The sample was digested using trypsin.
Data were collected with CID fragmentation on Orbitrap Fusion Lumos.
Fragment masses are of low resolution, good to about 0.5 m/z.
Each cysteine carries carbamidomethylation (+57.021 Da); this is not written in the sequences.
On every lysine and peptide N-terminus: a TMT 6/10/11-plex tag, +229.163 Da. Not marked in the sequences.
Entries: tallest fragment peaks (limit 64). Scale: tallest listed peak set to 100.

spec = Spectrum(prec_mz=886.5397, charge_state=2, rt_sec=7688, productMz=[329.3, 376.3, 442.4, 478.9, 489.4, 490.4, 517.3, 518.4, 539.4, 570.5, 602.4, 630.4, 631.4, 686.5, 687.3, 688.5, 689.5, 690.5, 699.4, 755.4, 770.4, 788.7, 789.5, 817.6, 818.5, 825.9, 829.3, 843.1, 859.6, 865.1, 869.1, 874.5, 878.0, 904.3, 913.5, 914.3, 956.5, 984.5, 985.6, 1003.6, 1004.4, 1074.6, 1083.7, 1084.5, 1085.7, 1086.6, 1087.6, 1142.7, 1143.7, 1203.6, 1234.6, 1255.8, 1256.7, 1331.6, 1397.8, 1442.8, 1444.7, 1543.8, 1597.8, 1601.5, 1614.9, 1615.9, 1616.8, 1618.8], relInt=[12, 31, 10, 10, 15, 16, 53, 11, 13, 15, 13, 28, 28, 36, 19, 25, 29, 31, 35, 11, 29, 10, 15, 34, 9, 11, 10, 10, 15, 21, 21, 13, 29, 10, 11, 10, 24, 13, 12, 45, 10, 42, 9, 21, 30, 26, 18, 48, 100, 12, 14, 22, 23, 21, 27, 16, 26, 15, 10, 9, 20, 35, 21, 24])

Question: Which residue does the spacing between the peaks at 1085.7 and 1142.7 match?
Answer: With a residue mass of 57.0, glycine (G) matches the gap of 57.0.

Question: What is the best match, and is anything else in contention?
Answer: TWLGPEAVSLLK [0.99]

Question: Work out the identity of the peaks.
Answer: 517.3 b2 | 1142.7 y9 | 376.3 y1 | 1085.7 y8 | 689.5 y4 | 630.4 b3 | 1086.6 y8 M+1 | 1255.8 y10 | 489.4 y2 | 859.6 y6 | 984.5 b7 | 602.4 a3 or y3 | 913.5 b6 | 518.4 b2 M+1 | 1083.7 b8

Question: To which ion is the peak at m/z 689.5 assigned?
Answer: m/z 689.5 is identified as y4, representing the last 4 residues (SLLK), charge 1+.

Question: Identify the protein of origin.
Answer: Motile sperm domain-containing protein 2 (MOSPD2, Q8NHP6), residues 200 to 211.

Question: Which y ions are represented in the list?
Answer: y1, y2, y4, y6, y8, y9 and y10.

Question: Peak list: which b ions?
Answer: b2, b3, b6, b7 and b8.